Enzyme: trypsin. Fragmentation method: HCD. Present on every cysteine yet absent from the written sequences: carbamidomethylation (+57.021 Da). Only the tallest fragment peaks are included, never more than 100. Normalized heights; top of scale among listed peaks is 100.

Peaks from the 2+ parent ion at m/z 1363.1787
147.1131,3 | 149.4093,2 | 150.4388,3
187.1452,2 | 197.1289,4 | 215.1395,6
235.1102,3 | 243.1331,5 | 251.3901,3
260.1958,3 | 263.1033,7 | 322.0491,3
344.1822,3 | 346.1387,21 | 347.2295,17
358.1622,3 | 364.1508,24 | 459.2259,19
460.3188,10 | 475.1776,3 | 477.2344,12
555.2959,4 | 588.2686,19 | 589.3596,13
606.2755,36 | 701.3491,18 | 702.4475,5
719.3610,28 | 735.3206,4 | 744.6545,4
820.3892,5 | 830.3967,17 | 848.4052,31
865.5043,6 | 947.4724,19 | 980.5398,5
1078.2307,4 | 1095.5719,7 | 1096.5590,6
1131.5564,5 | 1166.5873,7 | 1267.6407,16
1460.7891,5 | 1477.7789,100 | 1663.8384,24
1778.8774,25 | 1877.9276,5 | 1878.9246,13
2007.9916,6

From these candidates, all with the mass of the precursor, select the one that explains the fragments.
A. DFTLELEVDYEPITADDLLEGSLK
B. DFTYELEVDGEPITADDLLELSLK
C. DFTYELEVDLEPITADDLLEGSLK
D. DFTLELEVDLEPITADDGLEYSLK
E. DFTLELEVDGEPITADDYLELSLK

Option E. b and y ion matches: 13 for A, 8 for B, 5 for C, 13 for D and 22 for E.

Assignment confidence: 0.99
Ion assignments: 147.1131 -> y1, 187.1452 -> int TL-CO, 197.1289 -> int TL-H2O, 215.1395 -> int TL, 235.1102 -> a2, 243.1331 -> int LE, 260.1958 -> y2, 263.1033 -> b2, 344.1822 -> int TLE, 346.1387 -> b3-H2O, 347.2295 -> y3, 364.1508 -> b3, 459.2259 -> b4-H2O, 460.3188 -> y4, 477.2344 -> b4, 588.2686 -> b5-H2O, 589.3596 -> y5, 606.2755 -> b5, 701.3491 -> b6-H2O, 702.4475 -> y6, 719.3610 -> b6, 830.3967 -> b7-H2O, 848.4052 -> b7, 865.5043 -> y7, 947.4724 -> b8, 980.5398 -> y8, 1095.5719 -> y9, 1166.5873 -> y10, 1267.6407 -> y11, 1477.7789 -> y13, 1663.8384 -> y15, 1778.8774 -> y16, 1877.9276 -> y17